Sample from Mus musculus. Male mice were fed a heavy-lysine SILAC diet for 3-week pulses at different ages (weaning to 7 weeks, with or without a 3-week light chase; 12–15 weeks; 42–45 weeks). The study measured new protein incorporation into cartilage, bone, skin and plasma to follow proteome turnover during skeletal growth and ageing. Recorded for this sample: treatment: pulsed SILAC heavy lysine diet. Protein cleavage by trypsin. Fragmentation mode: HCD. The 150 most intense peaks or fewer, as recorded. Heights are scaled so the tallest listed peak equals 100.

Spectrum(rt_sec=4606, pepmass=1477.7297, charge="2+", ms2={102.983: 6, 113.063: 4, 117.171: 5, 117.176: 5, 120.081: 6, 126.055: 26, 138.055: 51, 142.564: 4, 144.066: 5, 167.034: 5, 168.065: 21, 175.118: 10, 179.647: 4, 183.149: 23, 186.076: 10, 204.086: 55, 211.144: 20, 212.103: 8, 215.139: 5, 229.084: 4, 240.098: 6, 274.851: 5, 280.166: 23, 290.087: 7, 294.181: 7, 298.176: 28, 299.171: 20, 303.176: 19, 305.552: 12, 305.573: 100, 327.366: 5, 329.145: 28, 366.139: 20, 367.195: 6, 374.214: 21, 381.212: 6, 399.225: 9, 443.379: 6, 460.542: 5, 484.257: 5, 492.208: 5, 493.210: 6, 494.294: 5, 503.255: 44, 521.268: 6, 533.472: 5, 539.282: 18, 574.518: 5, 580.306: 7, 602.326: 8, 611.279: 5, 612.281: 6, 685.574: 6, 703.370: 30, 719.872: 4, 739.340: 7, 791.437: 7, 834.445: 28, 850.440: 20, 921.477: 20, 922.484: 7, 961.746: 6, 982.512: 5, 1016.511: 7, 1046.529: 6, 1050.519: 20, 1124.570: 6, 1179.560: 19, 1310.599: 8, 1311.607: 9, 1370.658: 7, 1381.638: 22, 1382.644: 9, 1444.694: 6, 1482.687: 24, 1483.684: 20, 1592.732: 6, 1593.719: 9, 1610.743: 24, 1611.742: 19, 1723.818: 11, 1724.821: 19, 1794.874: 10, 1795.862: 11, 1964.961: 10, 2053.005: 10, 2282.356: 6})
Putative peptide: ITPLSTGTMSGLAIQTAMEEAFTVEAGAR selected as M+1 (prob. 65%)
Precursor neutral mass: 2953.445 Da (M+1 peak)
Assignments: y1+ 175.118 | y3+ 303.176 | y4+ 374.214 | y5+ 503.255 | y6+ 602.326 | y7+ 703.370 | y8+ 850.440 | y9+ 921.477 | y10+ 1050.519 | y11+ 1179.560 | y12+ 1310.599 | y13+ 1381.638 | y14+ 1482.687 | y15+ 1610.743 | y16+ 1723.818 | y17+ 1794.874 | y19+ 1964.961 | b2+ 215.139 | y15-H2O+ 1592.732 | y15-NH3+ 1593.719 | b3-H2O+ 294.181 | b5-H2O+ 494.294 | internal PLS-H2O 280.166 | internal PLS 298.176 | internal EAGA 329.145 | internal TPLS 399.225 | immonium F 120.081 | y9+ M+1 922.484 | y12+ M+1 1311.607 | y13+ M+1 1382.644 | y14+ M+1 1483.684 | y15+ M+1 1611.742 | y16+ M+1 1724.821